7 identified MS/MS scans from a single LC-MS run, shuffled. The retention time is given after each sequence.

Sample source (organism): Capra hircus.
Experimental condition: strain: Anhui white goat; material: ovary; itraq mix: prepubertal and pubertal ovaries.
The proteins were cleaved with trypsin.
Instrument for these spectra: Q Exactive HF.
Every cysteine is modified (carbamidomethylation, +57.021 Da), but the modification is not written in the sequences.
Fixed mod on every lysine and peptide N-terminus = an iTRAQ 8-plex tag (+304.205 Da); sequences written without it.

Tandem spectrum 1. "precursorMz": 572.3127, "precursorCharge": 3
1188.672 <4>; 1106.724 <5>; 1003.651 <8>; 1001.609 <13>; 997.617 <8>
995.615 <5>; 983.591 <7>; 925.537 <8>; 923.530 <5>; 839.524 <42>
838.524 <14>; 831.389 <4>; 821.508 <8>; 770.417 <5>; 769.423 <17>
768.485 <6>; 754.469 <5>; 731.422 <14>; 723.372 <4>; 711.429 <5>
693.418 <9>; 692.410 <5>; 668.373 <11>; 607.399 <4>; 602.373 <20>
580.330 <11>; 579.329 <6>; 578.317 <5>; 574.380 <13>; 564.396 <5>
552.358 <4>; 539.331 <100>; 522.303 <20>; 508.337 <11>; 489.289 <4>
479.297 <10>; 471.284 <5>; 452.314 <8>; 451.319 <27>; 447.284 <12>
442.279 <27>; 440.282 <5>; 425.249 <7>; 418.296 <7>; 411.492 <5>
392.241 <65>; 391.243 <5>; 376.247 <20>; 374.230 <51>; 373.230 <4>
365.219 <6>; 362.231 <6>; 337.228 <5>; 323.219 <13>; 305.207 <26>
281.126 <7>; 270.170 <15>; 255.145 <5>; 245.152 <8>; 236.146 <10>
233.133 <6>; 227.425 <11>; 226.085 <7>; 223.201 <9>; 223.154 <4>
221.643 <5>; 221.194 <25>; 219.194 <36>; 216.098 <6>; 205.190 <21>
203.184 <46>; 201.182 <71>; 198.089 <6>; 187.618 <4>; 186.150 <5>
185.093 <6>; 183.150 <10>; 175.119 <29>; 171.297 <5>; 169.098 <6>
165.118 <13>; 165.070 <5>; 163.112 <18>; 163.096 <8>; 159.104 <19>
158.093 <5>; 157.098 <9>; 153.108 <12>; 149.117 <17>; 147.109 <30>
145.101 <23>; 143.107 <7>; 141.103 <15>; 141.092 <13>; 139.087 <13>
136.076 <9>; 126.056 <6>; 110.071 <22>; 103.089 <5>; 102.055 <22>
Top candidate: SPIENTTEPPAVR
Confidence: high
Other candidates: none
Annotation: 102.06 [imm E]; 158.09 [y1-NH3]; 175.12 [y1]; 221.64 [y4 2+]; 270.17 [y5 2+]; 365.22 [internal PPAV]; 392.24 [b1]; 425.25 [y4-NH3]; 442.28 [y4]; 471.28 [b2-H2O]; 522.30 [y5-NH3]; 539.33 [y5]; 574.38 [a3]; 602.37 [b3]; 668.37 [y6]; 731.42 [b4]; 769.42 [y7]
Retention time: 32.4 min

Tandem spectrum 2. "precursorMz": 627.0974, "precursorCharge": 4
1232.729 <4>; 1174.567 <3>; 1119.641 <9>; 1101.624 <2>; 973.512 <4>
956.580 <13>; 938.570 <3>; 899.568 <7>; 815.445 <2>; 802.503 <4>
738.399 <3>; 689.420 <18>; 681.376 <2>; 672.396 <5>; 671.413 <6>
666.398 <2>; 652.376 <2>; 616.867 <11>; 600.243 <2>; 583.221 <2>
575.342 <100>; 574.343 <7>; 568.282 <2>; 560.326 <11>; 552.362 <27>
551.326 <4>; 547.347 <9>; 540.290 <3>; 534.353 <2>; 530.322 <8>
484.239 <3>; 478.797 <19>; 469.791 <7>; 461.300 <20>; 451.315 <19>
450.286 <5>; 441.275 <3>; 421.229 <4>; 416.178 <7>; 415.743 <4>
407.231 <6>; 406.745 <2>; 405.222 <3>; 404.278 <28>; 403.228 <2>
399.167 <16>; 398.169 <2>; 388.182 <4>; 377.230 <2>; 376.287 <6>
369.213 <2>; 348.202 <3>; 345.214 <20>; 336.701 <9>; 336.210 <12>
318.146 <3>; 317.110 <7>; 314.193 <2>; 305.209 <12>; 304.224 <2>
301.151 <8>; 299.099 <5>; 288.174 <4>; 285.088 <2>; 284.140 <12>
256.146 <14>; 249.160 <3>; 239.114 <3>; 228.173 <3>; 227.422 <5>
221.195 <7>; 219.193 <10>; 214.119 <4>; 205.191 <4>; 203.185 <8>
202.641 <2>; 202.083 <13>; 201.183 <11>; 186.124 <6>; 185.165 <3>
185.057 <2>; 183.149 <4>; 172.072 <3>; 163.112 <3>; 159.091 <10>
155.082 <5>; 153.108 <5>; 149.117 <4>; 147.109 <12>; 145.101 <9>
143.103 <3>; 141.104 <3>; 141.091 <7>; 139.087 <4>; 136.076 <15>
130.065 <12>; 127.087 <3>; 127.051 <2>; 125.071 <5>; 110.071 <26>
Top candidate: VGNPWDSNVLYGPLHTK
Confidence: high
Other candidates: none
Annotation: 110.07 [imm H]; 127.09 [internal GP-CO]; 136.08 [imm Y]; 155.08 [internal GP]; 159.09 [imm W]; 172.07 [internal GN]; 186.12 [internal NV-CO]; 202.08 [internal SN]; 214.12 [internal NV]; 239.11 [internal HT]; 284.14 [internal PW]; 299.10 [internal DSN-H2O]; 301.15 [internal SNV]; 305.21 [intact tag]; 317.11 [internal DSN]; 336.21 [y3-H2O 2+]; 336.70 [y3-NH3 2+]; 345.21 [y3 2+]; 348.20 [internal PLH]; 376.29 [a1]; 399.17 [internal PWD]; 404.28 [b1]; 405.22 [internal GPLH]; 416.18 [internal DSNV]; 441.28 [y5-H2O 2+]; 450.29 [y5 2+]; 451.32 [y1]; 461.30 [b2]; 469.79 [y6-H2O 2+]; 478.80 [y6 2+]; 534.35 [y2-H2O]; 547.35 [a3]; 551.33 [y7-H2O 2+]; 552.36 [y2]; 560.33 [y7 2+]; 575.34 [b3]; 616.87 [y8 2+]; 666.40 [y9 2+]; 671.41 [y3-H2O]; 672.40 [b4]; 689.42 [y3]; 802.50 [y4]; 815.45 [y12-H2O 2+]; 938.57 [y6-H2O]; 956.58 [y6]; 1101.62 [y7-H2O]; 1119.64 [y7]; 1174.57 [b8]; 1232.73 [y8]
Retention time: 47.2 min

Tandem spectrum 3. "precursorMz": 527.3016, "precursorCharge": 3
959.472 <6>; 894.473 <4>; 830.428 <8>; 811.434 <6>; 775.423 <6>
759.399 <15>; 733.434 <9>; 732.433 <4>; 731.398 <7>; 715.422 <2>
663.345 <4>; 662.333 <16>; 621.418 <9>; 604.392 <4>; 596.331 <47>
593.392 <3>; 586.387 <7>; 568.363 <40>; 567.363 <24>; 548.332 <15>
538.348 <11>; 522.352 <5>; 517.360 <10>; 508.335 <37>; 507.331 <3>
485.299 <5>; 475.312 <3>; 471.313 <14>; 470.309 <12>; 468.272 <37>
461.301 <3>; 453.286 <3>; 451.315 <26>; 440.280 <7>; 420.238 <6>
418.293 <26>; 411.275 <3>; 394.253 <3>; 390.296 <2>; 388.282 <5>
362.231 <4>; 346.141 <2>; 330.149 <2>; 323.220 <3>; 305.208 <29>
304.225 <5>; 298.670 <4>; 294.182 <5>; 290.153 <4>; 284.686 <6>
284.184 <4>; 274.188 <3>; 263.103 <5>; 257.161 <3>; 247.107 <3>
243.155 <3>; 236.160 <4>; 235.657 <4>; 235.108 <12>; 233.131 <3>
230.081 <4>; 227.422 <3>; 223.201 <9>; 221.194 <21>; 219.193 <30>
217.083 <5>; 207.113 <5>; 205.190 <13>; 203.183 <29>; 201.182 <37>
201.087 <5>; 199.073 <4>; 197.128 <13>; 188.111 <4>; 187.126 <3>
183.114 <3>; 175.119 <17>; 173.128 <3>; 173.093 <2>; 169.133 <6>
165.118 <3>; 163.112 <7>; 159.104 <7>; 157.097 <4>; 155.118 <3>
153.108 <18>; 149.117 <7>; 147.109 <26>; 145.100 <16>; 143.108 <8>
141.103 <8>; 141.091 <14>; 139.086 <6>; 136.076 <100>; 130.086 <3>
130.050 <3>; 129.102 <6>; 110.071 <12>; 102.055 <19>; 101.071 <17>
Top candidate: YQYAELGK
Confidence: high
Other candidates: none
Annotation: 101.07 [imm Q]; 102.06 [imm E]; 136.08 [imm Y]; 305.21 [intact tag]; 440.28 [a1]; 451.32 [y1]; 468.27 [b1]; 508.34 [y2]; 596.33 [b2]; 604.39 [y3-NH3]; 621.42 [y3]; 731.40 [a3]; 733.43 [y4-NH3]; 759.40 [b3]; 830.43 [b4]; 959.47 [b5]
Retention time: 35.2 min

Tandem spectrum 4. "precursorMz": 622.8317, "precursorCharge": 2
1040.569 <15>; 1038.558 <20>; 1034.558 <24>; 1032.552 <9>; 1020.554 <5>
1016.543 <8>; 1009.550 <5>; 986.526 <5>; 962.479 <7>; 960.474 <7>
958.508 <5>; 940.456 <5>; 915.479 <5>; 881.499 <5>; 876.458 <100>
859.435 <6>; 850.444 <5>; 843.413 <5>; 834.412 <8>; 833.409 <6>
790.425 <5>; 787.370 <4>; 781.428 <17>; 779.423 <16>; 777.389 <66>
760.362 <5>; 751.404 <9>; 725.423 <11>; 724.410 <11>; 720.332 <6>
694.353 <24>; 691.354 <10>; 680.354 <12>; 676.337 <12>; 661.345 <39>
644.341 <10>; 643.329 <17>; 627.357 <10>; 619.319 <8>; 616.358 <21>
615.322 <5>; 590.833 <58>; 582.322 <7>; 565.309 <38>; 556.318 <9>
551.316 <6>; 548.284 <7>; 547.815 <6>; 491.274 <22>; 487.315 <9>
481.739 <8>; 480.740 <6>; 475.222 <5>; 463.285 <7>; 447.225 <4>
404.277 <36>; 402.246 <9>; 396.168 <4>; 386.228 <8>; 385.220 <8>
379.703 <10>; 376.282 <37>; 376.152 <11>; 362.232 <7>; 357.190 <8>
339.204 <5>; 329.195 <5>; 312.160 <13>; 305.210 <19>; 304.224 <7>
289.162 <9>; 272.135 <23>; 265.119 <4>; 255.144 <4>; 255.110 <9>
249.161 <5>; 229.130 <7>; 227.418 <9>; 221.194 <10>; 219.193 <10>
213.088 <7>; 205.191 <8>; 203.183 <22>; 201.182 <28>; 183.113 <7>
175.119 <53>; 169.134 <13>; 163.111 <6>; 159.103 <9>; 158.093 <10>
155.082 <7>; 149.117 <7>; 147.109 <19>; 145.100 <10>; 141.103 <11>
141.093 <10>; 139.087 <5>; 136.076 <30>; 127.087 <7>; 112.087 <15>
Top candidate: VM[+15.9949]EYINR
Confidence: high
Other candidates: none
Annotation: 112.09 [imm R-NH3]; 136.08 [imm Y]; 158.09 [y1-NH3]; 175.12 [y1]; 272.14 [y2-NH3]; 289.16 [y2]; 305.21 [intact tag]; 376.28 [a1]; 385.22 [y3-NH3]; 402.25 [y3]; 404.28 [b1]; 487.32 [b2-CH4SO]; 548.28 [y4-NH3]; 551.32 [b2]; 565.31 [y4]; 590.83 [parent-CH4SO 2+]; 616.36 [b3-CH4SO]; 676.34 [y5-H2O]; 680.35 [b3]; 694.35 [y5]; 777.39 [y6-CH4SO]; 779.42 [b4-CH4SO]; 843.41 [b4]
Retention time: 32.9 min

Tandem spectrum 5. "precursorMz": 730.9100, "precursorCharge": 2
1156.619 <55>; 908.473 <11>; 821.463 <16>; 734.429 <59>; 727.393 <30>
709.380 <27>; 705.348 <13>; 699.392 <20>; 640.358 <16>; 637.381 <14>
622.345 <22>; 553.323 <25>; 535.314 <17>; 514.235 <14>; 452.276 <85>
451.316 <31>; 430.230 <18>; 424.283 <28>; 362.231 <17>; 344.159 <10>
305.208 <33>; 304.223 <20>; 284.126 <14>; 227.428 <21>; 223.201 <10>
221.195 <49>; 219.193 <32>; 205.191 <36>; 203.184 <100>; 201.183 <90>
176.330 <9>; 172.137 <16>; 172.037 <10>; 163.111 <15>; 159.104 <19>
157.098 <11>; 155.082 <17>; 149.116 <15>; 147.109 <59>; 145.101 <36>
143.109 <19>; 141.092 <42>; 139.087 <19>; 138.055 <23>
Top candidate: FTSSPGEK
Confidence: high
Other candidates: none
Annotation: 424.28 [a1]; 451.32 [y1]; 452.28 [b1]; 535.31 [b2-H2O]; 553.32 [b2]; 622.35 [b3-H2O]; 637.38 [y3]; 640.36 [b3]; 699.39 [a4]; 709.38 [b4-H2O]; 727.39 [b4]; 734.43 [y4]; 821.46 [y5]
Retention time: 28.3 min

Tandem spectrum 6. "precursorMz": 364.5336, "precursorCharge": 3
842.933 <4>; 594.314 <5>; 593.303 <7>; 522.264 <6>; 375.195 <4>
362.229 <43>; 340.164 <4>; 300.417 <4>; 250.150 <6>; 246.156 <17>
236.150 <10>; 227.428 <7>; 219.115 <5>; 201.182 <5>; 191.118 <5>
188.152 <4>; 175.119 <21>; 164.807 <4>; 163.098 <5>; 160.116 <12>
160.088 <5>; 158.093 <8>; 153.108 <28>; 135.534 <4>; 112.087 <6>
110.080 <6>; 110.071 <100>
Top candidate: GHAFEAR
Confidence: high
Other candidates: none
Annotation: 110.07 [imm H]; 112.09 [imm R-NH3]; 158.09 [y1-NH3]; 175.12 [y1]; 246.16 [y2]; 250.15 [b2 2+]; 375.20 [y3]; 522.26 [y4]; 593.30 [y5]
Retention time: 18.9 min

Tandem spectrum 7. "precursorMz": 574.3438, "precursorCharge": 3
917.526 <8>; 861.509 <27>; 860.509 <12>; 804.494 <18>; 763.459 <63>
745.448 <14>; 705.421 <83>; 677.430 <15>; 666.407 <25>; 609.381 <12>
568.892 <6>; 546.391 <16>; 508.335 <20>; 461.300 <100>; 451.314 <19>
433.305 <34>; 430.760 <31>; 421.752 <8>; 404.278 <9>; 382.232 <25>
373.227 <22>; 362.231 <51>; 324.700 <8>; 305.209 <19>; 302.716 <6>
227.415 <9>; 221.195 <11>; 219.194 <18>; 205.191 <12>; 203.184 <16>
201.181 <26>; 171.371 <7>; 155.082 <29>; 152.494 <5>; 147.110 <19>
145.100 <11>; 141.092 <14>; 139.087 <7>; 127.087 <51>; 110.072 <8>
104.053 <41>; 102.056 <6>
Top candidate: GVLMVGPPGTGK
Confidence: high
Other candidates: none
Annotation: 104.05 [imm M]; 127.09 [internal GP-CO]; 155.08 [internal GP]; 305.21 [intact tag]; 324.70 [y4-H2O 2+]; 362.23 [b1]; 373.23 [y5-H2O 2+]; 382.23 [y5 2+]; 421.75 [y6-H2O 2+]; 430.76 [y6 2+]; 433.31 [a2]; 451.31 [y1]; 461.30 [b2]; 508.34 [y2]; 546.39 [a3]; 609.38 [y3]; 666.41 [y4]; 677.43 [a4]; 705.42 [b4]; 745.45 [y5-H2O]; 763.46 [y5]; 804.49 [b5]; 860.51 [y6]; 861.51 [b6]; 917.53 [y7]
Retention time: 41.0 min